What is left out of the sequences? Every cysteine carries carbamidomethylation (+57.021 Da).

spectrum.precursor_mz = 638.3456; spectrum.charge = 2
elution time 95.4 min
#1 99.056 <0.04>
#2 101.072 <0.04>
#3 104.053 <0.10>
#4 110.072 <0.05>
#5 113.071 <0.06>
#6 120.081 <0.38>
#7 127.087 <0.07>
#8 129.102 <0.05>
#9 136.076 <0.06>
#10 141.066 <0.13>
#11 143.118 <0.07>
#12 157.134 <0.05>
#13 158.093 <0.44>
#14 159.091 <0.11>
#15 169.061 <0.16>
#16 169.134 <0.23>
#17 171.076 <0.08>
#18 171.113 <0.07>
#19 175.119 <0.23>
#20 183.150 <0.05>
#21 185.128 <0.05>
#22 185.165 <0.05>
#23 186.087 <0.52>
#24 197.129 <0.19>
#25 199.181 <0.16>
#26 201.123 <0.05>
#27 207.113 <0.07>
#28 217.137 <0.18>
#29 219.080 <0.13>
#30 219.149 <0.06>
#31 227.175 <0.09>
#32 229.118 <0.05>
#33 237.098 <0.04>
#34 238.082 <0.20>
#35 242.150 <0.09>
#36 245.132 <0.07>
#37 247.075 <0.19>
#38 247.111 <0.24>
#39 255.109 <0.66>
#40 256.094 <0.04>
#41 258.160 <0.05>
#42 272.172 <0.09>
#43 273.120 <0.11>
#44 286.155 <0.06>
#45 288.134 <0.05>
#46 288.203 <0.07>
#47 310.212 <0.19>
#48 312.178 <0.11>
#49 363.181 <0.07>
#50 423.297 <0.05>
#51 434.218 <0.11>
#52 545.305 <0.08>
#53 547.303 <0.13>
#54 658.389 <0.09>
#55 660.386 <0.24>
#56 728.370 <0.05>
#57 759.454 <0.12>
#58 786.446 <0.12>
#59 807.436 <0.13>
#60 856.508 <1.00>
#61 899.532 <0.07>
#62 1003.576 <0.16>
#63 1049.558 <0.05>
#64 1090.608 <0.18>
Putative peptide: NASFPVLLAGMR
Confidence: 0.99
Not ruled out: none
PTMs: none
Theoretical neutral mass: 1274.6805 Da
Matched intensity: 64%
Cleavages seen: 9 of 11
Precursor neutral mass: 1274.677 Da
Peak identities:
ion	m/z
y8	856.51
b3-H2O	255.11
b2	186.09
a2	158.09
imm(F)	120.08
y6	660.39
int(PV-CO)	169.13
y1	175.12
int(PV)	197.13
int(PVL)	310.21
y10	1090.61
int(LL-CO)	199.18
y9	1003.58
b2-NH3	169.06
y5	547.30
y7	759.45
b3	273.12
y4	434.22
imm(M)	104.05
int(LL)	227.18
int(LAG)	242.15
y3	363.18
int(LA-CO)	157.13
int(LA)	185.13
int(PVLL)	423.30
b3-NH3	256.09

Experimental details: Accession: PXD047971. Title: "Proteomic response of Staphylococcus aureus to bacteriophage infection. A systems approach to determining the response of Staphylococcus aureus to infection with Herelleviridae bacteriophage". The sample comes from Staphylococcus aureus. Sample conditions: strain: SA191REV (sequence type 239); material: cells; medium: LB. Cleaved with trypsin. The measurements were made on Q Exactive HF.